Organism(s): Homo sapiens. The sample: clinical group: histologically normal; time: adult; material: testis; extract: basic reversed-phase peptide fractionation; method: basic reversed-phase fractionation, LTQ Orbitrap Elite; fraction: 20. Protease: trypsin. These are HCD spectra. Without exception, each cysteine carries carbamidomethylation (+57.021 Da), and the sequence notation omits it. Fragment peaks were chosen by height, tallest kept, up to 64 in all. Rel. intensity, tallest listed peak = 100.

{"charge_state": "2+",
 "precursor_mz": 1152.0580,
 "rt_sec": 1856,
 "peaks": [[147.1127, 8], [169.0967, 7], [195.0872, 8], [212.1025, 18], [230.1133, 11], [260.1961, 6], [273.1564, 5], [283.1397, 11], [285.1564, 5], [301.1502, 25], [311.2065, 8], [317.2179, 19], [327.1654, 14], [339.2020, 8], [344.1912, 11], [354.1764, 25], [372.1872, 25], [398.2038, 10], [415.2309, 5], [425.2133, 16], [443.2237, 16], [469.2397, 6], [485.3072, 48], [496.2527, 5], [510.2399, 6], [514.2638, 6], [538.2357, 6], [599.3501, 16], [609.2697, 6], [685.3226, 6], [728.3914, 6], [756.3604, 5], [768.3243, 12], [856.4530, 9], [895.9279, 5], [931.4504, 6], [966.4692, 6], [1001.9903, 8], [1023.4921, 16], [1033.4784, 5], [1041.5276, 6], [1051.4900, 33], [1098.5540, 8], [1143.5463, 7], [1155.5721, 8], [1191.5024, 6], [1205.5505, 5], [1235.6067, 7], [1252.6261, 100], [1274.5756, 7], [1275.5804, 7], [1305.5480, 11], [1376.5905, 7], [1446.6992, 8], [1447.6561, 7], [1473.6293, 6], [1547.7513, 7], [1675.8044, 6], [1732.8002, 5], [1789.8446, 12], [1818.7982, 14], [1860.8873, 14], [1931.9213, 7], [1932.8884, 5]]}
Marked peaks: 147.1127 [y(1)] | 260.1961 [y(2)] | 317.2179 [y(3)] | 485.3072 [y(5)] | 599.3501 [y(6)] | 728.3914 [y(7)] | 856.4530 [y(9)] | 1041.5276 [y(11)] | 1098.5540 [y(12)] | 1155.5721 [y(13)] | 1252.6261 [y(14)] | 1446.6992 [y(16)] | 1547.7513 [y(17)] | 1675.8044 [y(19)] | 1789.8446 [y(21)] | 1860.8873 [y(22)] | 1931.9213 [y(23)] | 966.4692 [y(23)++] | 1001.9903 [y(24)++] | 230.1133 [b(3)] | 301.1502 [b(4)] | 372.1872 [b(5)] | 443.2237 [b(6)] | 514.2638 [b(7)] | 685.3226 [b(10)] | 756.3604 [b(11)] | 1051.4900 [b(14)] | 1205.5505 [b(16)] | 1447.6561 [b(19)] | 1818.7982 [b(23)] | 1235.6067 [y(14)-NH3] | 212.1025 [b(3)-H2O] | 283.1397 [b(4)-H2O] | 354.1764 [b(5)-H2O] | 425.2133 [b(6)-H2O] | 496.2527 [b(7)-H2O] | 1033.4784 [b(14)-H2O] | 273.1564 [a(4)] | 344.1912 [a(5)] | 415.2309 [a(6)] | 1023.4921 [a(14)] | 1143.5463 [precursor-NH3++] | 169.0967 [int. PA] | 195.0872 [int. GH] | 285.1564 [int. AAAA] | 339.2020 [int. PAGL]
Sequence: ASAAAAAGGGATGHPGGGQGAENPAGLK - very high
Mods: none
Formula: C94H151N33O35
Error: -1.6 ppm
Share of listed intensity explained: 82%
Cleavages seen: 20 of 27
From protein: Sperm-associated antigen 1 (SPAG1, Q07617)
Protein's organism: Homo sapiens
Residues the ladder does not order: A1-A3, G13-H14, G18-Q19, G20-A21, P24-A25